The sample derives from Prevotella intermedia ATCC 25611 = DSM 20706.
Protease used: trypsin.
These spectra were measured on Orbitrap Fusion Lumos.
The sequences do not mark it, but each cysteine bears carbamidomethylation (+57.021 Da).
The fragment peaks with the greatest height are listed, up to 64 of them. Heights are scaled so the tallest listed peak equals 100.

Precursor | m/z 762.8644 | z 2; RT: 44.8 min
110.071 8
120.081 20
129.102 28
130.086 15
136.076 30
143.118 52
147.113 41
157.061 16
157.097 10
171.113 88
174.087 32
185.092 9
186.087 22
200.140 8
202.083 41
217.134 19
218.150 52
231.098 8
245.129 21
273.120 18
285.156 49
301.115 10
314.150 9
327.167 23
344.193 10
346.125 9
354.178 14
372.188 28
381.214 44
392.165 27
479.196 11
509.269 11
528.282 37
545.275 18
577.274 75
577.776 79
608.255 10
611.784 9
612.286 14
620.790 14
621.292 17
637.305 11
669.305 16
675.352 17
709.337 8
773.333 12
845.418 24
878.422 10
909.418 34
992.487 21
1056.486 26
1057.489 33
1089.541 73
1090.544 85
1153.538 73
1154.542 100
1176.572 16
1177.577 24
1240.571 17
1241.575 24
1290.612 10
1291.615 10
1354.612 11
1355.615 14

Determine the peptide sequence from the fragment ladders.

The precursor ion (m/z 762.8644, charge 2+) has a neutral mass of 1523.714 Da.

y series, reading in from the C-terminus, initial value water plus a proton (19.018):
y1 147.113: +128.095 = K
y2 218.150: +71.037 = A
y3 381.214: +163.064 = Y
y4 528.282: +147.068 = F
y5 675.352: +147.070 = F
y7 909.418: +234.066 = perhaps M(+15.99) + S (order unknown)
y8 1056.486: +147.068 = F
y9 1153.538: +97.052 = P
y10 1240.571: +87.033 = S
y11 1354.612: +114.041 = N
Delta mass, final y ion to intact peptide (MH+): 170.11 = perhaps A + V, or G + L/I (order unknown)

b series, reading in from the N-terminus, initial value a proton (1.007):
b2 171.113: +170.106 = perhaps A + V, or G + L/I (order unknown)
b3 285.156: +114.043 = N
b4 372.188: +87.032 = S

Sequence with mass gaps: [gap 170.106]NSPF[gap 234.066]FFYAK.

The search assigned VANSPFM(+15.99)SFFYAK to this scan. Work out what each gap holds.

The gap of 170.106 is VA, calculated 170.106.
The gap of 234.066 is M(+15.99)S, calculated 234.067.
Total: 1523.712 Da calculated, 1523.714 Da from the precursor.

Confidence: high, 99%
Assigned peaks:
147.113 y1
218.150 y2
381.214 y3
528.282 y4
675.352 y5
909.418 y7
1056.486 y8
1153.538 y9
577.274 y9++
1240.571 y10
620.790 y10++
1354.612 y11
171.113 b2
285.156 b3
372.188 b4
129.102 y1-H2O
130.086 y1-NH3
200.140 y2-H2O
845.418 y7-CH4SO
992.487 y8-CH4SO
1089.541 y9-CH4SO
545.275 y9-CH4SO++
1176.572 y10-CH4SO
611.784 y10-H2O++
1290.612 y11-CH4SO
669.305 y11-NH3++
354.178 b4-H2O
143.118 a2
344.193 a4
157.097 internal SP-CO
174.087 internal NS-CO
185.092 internal SP
186.087 internal AN
202.083 internal NS
217.134 internal PF-CO
245.129 internal PF
273.120 internal ANS
392.165 internal PFM(+15.99)
479.196 internal SPFM(+15.99)
773.333 internal PFM(+15.99)SFF
120.081 immonium F
136.076 immonium Y
577.776 y9++ M+1
621.292 y10++ M+1
1057.489 y8 M+1
1090.544 y9-CH4SO M+1
1154.542 y9 M+1
1241.575 y10 M+1
1291.615 y11-CH4SO M+1
1355.615 y11 M+1